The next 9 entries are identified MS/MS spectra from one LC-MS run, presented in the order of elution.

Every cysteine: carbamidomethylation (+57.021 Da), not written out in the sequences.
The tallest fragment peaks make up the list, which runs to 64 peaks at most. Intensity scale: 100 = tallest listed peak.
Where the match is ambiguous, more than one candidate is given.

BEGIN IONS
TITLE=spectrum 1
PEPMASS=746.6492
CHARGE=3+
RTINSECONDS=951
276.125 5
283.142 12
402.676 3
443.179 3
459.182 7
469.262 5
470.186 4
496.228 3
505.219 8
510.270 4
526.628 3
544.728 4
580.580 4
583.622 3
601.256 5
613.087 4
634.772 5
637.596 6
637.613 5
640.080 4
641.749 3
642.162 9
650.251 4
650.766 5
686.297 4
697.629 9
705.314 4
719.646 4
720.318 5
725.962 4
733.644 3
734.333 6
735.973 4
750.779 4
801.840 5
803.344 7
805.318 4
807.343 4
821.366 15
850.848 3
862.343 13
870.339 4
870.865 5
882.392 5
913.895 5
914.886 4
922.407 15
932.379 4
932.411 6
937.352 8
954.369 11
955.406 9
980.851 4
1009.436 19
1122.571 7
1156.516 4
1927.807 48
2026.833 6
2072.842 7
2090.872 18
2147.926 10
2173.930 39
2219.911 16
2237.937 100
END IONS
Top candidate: FYTSHNGM[Oxidation]QFSTSDKDNDK [0.99]
Assignments: 2237.937 [precursor]; 1927.807 [y17]; 1009.436 [y9]; 2090.872 [y18]; 821.366 [y7]; 922.407 [y8]; 283.142 [a2]; 954.369 [b8]; 955.406 [y17-H2O^2]; 697.629 [y18^3]; 505.219 [y9^2]; 937.352 [b8-NH3]; 2072.842 [y18-H2O]; 803.344 [y7-H2O]; 734.333 [y6]; 801.840 [y14^2]; 913.895 [y16^2]; 807.343 [b7]; 650.251 [b11-NH3^2]; 1156.516 [y10]; 402.676 [y7-NH3^2]; 496.228 [y9-H2O^2]

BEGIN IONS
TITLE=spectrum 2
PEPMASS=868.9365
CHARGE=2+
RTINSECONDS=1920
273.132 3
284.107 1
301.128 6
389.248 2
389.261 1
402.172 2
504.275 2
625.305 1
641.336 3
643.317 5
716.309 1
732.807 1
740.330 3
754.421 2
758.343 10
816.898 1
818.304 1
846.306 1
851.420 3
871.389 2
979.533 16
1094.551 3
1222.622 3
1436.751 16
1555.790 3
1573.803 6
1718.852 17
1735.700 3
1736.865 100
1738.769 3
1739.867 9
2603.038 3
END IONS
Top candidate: YHTLQDPQLHDTLR [0.99]
Assignments: 1736.865 [precursor]; 979.533 [y8]; 1436.751 [y12]; 758.343 [b6]; 1573.803 [y13]; 301.128 [b2]; 643.317 [b5]; 1222.622 [y10]; 1555.790 [y13-H2O]; 740.330 [b6-H2O]; 641.336 [y5]; 1094.551 [y9]; 273.132 [a2]; 389.248 [y3]; 754.421 [y6]; 402.172 [b3]; 504.275 [y4]; 625.305 [b5-H2O]

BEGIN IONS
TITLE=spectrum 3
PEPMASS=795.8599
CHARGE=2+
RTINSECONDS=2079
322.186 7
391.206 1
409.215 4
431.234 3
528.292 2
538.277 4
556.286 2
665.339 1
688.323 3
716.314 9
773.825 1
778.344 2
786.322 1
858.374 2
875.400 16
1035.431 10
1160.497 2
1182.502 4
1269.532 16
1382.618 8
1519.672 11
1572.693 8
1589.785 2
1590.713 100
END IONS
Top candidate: AHISFCPTMDQQR [0.99]
Assignments: 1590.713 [precursor]; 1269.532 [y10]; 875.400 [y7]; 1519.672 [y12]; 1035.431 [y8]; 716.314 [b6]; 1382.618 [y11]; 322.186 [b3]; 538.277 [b5-H2O]; 1182.502 [y9]; 409.215 [b4]; 431.234 [y3]; 688.323 [a6]; 778.344 [y6]; 858.374 [y7-NH3]; 528.292 [a5]; 556.286 [b5]; 391.206 [b4-H2O]

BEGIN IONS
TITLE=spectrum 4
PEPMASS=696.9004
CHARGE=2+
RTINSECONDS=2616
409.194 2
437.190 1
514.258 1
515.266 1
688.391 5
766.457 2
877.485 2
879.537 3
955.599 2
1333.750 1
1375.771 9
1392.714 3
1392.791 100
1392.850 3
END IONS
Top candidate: RIEDIHLLVER [0.90]
Assignments: 1392.791 [precursor]; 688.391 [precursor-NH3^2]; 879.537 [y7]; 766.457 [y6]; 877.485 [b7]; 514.258 [b4]

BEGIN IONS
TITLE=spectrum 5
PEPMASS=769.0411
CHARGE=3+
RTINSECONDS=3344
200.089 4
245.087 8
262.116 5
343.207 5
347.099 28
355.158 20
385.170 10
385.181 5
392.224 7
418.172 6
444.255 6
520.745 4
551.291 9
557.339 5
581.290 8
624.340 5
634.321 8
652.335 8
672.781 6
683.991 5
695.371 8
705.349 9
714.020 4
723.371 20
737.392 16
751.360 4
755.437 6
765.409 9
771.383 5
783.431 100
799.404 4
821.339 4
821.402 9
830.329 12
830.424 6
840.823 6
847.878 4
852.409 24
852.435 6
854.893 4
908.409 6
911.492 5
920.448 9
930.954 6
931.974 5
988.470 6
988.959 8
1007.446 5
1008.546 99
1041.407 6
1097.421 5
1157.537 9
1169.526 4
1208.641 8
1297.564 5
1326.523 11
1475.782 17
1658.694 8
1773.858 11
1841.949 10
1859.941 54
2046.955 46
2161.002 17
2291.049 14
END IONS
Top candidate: GECVPGTEPVAAEPQPEITAPR [0.90]
Assignments: 783.431 [y7]; 1008.546 [y9]; 1859.941 [y18]; 347.099 [b3]; 355.158 [internal EPQ]; 1475.782 [y14]; 830.329 [b8]; 385.170 [internal PGTE]; 1841.949 [y18-H2O]; 581.290 [internal PGTEPV]; 1208.641 [y11]; 392.224 [y7^2]; 444.255 [y4]; 1297.564 [b13]; 557.339 [y5]; 911.492 [y8]; 343.207 [y3]
Further peaks fit a co-eluting peptide: FNADSDSSHHFVLNSVGFATR, charge 3, m/z 770.03; its peaks: 262.116 [b2]; 551.291 [y5]; 737.392 [y7]; 1773.858 [y16]; 2046.955 [y19]; 2161.002 [y20]

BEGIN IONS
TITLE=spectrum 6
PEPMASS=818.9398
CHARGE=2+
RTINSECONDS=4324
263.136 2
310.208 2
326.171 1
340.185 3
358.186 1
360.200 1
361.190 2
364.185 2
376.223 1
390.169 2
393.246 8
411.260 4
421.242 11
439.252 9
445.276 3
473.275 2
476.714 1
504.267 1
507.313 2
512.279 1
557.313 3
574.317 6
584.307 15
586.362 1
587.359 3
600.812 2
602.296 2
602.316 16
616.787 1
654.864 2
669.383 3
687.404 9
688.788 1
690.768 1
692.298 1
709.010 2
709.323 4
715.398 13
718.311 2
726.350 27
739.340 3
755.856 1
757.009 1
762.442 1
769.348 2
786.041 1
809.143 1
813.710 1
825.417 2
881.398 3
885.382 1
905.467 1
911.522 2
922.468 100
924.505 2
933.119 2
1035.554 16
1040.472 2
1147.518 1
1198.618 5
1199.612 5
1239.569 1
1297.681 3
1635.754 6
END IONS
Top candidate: EPLVYIPVPGPDGQR [0.99]
Assignments: 922.468 [y9]; 726.350 [y7]; 602.316 [b5]; 1035.554 [y10]; 584.307 [b5-H2O]; 715.398 [b6]; 421.242 [b4-H2O]; 439.252 [b4]; 687.404 [a6]; 574.317 [a5]; 1198.618 [y11]; 1199.612 [y11 M+1]; 411.260 [a4]; 709.323 [y7-NH3]; 340.185 [b3]; 1297.681 [y12]; 263.136 [internal VY]; 473.275 [internal PLVY]; 911.522 [b8]; 310.208 [internal PLV]; 825.417 [y8]; 360.200 [y3]; 376.223 [internal LVY]

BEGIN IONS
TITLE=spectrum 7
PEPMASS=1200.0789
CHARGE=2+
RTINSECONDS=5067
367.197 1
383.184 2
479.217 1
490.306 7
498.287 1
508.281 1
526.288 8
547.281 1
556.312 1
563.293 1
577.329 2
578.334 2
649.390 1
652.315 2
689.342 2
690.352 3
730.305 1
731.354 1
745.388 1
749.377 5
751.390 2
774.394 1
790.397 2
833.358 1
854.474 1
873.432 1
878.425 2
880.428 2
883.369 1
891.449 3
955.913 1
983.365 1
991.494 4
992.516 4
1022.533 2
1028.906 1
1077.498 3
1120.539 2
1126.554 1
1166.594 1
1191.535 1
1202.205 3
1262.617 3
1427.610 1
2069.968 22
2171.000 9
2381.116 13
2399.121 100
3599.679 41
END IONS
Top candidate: IDTPVYTTDMAAELEGDSPVFK [0.90]
Assignments: 2399.121 [precursor]; 2069.968 [y19]; 2171.000 [y20]; 526.288 [b5]; 490.306 [y4]; 749.377 [y7]; 991.494 [y9]; 1077.498 [y20-NH3^2]; 1262.617 [y12]; 891.449 [b8]; 878.425 [y8]; 1120.539 [y10]; 689.342 [b6]; 577.329 [y5]; 790.397 [b7]; 508.281 [b5-H2O]; 498.287 [a5]; 731.354 [y7-H2O]; 1191.535 [precursor-NH3^2]; 873.432 [b8-H2O]

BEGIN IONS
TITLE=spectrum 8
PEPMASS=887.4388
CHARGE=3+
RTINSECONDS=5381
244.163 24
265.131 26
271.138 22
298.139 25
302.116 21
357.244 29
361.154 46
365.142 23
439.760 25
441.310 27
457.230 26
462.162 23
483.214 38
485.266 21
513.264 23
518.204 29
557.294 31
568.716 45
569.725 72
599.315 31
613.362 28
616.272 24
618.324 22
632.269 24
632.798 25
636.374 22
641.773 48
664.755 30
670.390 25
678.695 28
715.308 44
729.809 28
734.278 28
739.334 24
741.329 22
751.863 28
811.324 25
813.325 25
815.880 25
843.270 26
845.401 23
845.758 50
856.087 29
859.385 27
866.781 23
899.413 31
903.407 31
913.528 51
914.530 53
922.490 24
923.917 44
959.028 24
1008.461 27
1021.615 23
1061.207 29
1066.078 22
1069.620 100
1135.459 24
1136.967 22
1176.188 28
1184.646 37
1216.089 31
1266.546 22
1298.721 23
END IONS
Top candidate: GGVM[Oxidation]GESVENCLNLDGVDQLISLPK [0.90]
Assignments: 1069.620 [y10]; 914.530 [y8 M+1]; 913.528 [y8]; 361.154 [b4]; 715.308 [b8-H2O]; 483.214 [b6-CH4SO]; 1184.646 [y11]; 357.244 [y3]; 244.163 [y2]

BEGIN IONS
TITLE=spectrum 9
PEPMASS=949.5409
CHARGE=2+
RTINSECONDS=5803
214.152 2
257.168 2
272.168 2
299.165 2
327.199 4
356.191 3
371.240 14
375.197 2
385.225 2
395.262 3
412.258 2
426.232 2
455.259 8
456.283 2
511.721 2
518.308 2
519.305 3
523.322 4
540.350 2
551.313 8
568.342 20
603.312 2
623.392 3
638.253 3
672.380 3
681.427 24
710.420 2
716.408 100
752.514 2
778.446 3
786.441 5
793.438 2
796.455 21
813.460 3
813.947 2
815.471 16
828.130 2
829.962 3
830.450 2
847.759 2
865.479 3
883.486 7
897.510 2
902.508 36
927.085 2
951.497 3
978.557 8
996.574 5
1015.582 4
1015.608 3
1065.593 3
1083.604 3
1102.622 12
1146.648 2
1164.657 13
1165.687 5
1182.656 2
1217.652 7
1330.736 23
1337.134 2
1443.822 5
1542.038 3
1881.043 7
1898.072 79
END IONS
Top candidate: VGVAQILDSLSVPTFVPR [0.99]
Assignments: 716.408 [y6]; 1898.072 [precursor]; 902.508 [y8]; 681.427 [b7]; 1330.736 [y12]; 796.455 [b8]; 568.342 [b6]; 815.471 [y7]; 371.240 [y3]; 1164.657 [b12-H2O]; 1102.622 [y10]; 455.259 [b5]; 551.313 [b6-NH3]; 978.557 [b10-H2O]; 1217.652 [y11]; 883.486 [b9]; 786.441 [y14^2]; 996.574 [b10]; 1443.822 [y13]; 327.199 [b4]; 1015.582 [y9]; 778.446 [b8-H2O]; 356.191 [internal GVAQ]; 1083.604 [b11]; 1065.593 [b11-H2O]; 865.479 [b9-H2O]; 1182.656 [b12]; 412.258 [internal VAQI]; 518.308 [y4]; 540.350 [a6]; 272.168 [y2]

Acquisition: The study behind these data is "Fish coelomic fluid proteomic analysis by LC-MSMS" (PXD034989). For digestion, trypsin was used. Instrument = timsTOF Pro.